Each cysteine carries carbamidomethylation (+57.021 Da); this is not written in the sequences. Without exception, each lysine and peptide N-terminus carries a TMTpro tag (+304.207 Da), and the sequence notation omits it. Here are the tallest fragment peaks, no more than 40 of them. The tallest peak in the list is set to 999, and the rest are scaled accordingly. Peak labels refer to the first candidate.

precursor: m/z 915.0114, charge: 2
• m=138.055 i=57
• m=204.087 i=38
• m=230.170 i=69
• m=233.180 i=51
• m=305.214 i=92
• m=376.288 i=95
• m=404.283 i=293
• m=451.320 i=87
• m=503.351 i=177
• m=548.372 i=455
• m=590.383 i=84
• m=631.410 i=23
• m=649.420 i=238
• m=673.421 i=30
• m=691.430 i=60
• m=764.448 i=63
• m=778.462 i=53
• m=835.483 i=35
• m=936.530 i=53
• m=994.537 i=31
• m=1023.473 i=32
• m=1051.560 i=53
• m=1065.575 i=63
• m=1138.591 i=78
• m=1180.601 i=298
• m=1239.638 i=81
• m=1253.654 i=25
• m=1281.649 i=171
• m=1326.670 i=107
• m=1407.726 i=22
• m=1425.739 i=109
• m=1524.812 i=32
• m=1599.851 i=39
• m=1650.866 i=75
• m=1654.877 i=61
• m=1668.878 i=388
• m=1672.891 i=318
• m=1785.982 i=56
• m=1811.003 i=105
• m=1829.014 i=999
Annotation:
451.320  y1
548.372  y2
649.420  y3
764.448  y4
994.537  y6
1051.560  y7
1138.591  y8
1239.638  y9
1326.670  y10
1425.739  y11
404.283  b1
503.351  b2
590.383  b3
691.430  b4
778.462  b5
835.483  b6
936.530  b7
1065.575  b8
1180.601  b9
1281.649  b10
631.410  y3-H2O
1407.726  y11-H2O
673.421  b4-H2O
376.288  a1
1253.654  a10
1829.014  parent
305.214  cleaved tag
Hits:
* VVSTSGTEDTPK	0.99
Modified residues: only the fixed ones
Mass error: +0.4 ppm
Explained intensity: 75%
Bonds covered: 11 of 11
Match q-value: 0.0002
From protein: Patatin-like phospholipase domain containing 6 (Pnpla6, M0R715)
Protein's organism: Rattus norvegicus
Order not fixed by the main ion series: none

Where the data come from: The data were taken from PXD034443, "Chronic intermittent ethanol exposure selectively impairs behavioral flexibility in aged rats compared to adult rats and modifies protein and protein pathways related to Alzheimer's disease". Origin (species): Rattus norvegicus. Sample conditions: material: hippocampus; time: aged (70 weeks old at start); tmt mix: ethanol gavage and water gavage rats; fraction: 23. The proteins underwent trypsin digestion. Mass spectrometer: Q Exactive HF.